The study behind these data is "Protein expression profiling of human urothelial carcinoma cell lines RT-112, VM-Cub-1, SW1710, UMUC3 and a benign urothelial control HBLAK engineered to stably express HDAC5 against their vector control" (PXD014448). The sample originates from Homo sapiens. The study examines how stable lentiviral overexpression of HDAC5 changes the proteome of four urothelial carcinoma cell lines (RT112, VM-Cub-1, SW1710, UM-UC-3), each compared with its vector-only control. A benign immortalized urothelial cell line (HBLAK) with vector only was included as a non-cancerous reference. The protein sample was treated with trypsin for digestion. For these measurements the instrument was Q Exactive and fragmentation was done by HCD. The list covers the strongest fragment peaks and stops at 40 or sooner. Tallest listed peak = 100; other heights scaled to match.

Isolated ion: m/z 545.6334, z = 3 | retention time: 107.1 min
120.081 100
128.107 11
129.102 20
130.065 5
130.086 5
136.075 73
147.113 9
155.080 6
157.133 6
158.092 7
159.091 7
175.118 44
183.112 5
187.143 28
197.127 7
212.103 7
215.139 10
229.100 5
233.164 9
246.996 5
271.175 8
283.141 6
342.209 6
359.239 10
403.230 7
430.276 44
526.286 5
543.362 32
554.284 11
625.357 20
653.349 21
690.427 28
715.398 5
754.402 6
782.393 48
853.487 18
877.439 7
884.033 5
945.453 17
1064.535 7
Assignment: [Carbamidomethyl]-RPGWVEYFIAALR, probability 60%
Peaks accounted for: 120.081 = imm. F; 136.075 = imm. Y; 782.393 = b6; 430.276 = y4; 175.118 = y1; 543.362 = y5; 690.427 = y6; 653.349 = b5; 625.357 = a5; 853.487 = y7; 945.453 = b7; 554.284 = b4; 359.239 = y3; 271.175 = y2-NH3; 403.230 = int(FIAA); 159.091 = imm. W; 158.092 = y1-NH3; 754.402 = a6; 155.080 = int(PG); 342.209 = y3-NH3; 526.286 = a4